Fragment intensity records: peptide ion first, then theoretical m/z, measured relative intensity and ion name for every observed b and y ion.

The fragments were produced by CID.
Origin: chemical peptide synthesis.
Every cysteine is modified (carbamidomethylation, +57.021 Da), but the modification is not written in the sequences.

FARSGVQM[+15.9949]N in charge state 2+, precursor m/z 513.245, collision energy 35
219.113	5	b2
280.096	27	y2
373.701	7	b7(2+)
375.214	25	b3
404.193	2	y7(2+)
408.155	17	y3
439.711	4	y8(2+)
447.219	100	b8(2+)
462.246	5	b4
507.223	5	y4
519.267	2	b5
564.245	4	y5
618.336	49	b6
651.277	23	y6
746.394	60	b7
807.378	16	y7
878.415	1	y8
893.430	20	b8

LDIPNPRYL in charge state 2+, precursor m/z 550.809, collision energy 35
229.118	5	b2
295.165	2	y2
342.202	19	b3
380.211	29	y6(2+)
436.753	35	y7(2+)
439.255	2	b4
485.261	5	b8(2+)
662.362	5	y5
759.415	100	y6
806.452	2	b7
872.499	5	y7
969.515	1	b8

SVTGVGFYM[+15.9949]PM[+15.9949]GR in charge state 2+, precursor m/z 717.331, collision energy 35
232.140	1	y2
288.155	2	b3
345.177	3	b4
444.245	11	b5
476.229	46	y4
495.712	3	y8(2+)
501.267	3	b6
545.246	5	y9(2+)
573.757	15	y10(2+)
623.264	25	y5
624.281	75	y11(2+)
648.335	8	b7
786.327	43	y6
811.398	6	b8
933.396	22	y7
958.434	20	b9
990.417	100	y8
1089.486	5	y9
1146.507	5	y10
1202.522	2	b11
1247.555	3	y11

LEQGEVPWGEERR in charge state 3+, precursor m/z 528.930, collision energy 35
243.134	10	b2
371.193	3	b3
465.233	5	y7(2+)
514.767	3	y8(2+)
579.289	2	y9(2+)
607.799	18	y10(2+)
671.829	100	y11(2+)
736.350	8	y12(2+)

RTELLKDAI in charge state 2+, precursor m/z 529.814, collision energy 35
203.139	4	y2
258.156	2	b2
318.166	4	y3
371.235	4	b6(2+)
387.199	9	b3
401.239	1	y7(2+)
428.748	100	b7(2+)
446.261	18	y4
451.763	2	y8(2+)
464.267	64	b8(2+)
500.283	18	b4
559.345	4	y5
613.367	72	b5
672.429	5	y6
741.462	47	b6
856.489	13	b7
902.519	2	y8
927.526	4	b8

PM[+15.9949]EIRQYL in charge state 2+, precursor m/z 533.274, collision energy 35
245.095	24	b2
295.165	7	y2
322.165	5	b5(2+)
374.138	16	b3
386.195	25	b6(2+)
411.229	4	y6(2+)
423.224	5	y3
467.726	100	b7(2+)
484.747	11	y7(2+)
487.222	14	b4
579.325	27	y4
643.323	10	b5
692.409	24	y5
771.382	17	b6
821.452	76	y6
934.445	9	b7
968.487	17	y7

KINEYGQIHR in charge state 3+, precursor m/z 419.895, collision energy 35
156.593	10	y2(2+)
175.119	37	y1
213.135	16	y3(2+)
242.186	5	b2
243.140	2	b4(2+)
277.164	8	y4(2+)
305.675	19	y5(2+)
312.178	98	y2
324.671	3	b5(2+)
353.182	11	b6(2+)
356.229	4	b3
387.206	67	y6(2+)
425.262	100	y3
451.728	9	y7(2+)
473.753	3	b8(2+)
485.272	43	b4
508.749	83	y8(2+)
542.283	19	b9(2+)
553.320	24	y4
565.291	88	y9(2+)
610.342	44	y5
648.335	17	b5
705.357	23	b6
773.405	17	y6
833.415	26	b7
902.448	5	y7
946.499	7	b8

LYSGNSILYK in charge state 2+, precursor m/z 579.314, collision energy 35
277.155	25	b2
310.176	5	y2
364.187	4	b3
423.260	5	y3
522.772	6	y9(2+)
535.251	1	b5
536.344	2	y4
623.376	3	y5
737.419	3	y6
794.441	10	y7
848.451	1	b8
881.473	100	y8
1011.515	2	b9
1044.536	4	y9

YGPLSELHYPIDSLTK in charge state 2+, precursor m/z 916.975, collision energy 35
318.145	2	b3
361.245	2	y3
431.229	3	b4
448.277	30	y4
449.227	6	b8(2+)
518.261	2	b5
537.285	1	y9(2+)
563.304	8	y5
579.285	1	b10(2+)
647.304	4	b6
676.388	3	y6
693.340	2	b12(2+)
701.864	9	y12(2+)
736.856	5	b13(2+)
758.406	1	y13(2+)
760.388	8	b7
773.440	100	y7
793.398	3	b14(2+)
806.933	53	y14(2+)
835.443	13	y15(2+)
843.922	5	b15(2+)
897.446	50	b8
936.504	65	y8
1060.510	83	b9
1073.563	71	y9
1157.563	2	b10
1186.647	34	y10
1270.647	11	b11
1315.689	18	y11
1385.674	40	b12
1402.721	20	y12
1472.706	4	b13
1515.805	2	y13
1585.790	10	b14
1669.880	2	y15
1686.837	5	b15

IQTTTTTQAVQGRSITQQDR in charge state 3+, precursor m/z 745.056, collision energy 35
242.150	5	b2
343.198	2	b3
530.778	2	y9(2+)
594.808	3	y10(2+)
644.342	3	y11(2+)
647.311	1	y5
679.860	2	y12(2+)
794.414	6	y14(2+)
844.937	9	y15(2+)
895.461	11	y16(2+)
946.484	23	b9
996.509	100	y18(2+)
1060.549	1	y9

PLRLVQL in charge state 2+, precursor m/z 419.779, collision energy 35
132.102	6	y1
211.144	3	b2
260.160	10	y2
290.202	5	b5(2+)
354.232	100	b6(2+)
359.229	2	y3
367.245	5	b3
480.329	5	b4
579.398	38	b5
628.414	11	y5
707.456	27	b6
741.498	4	y6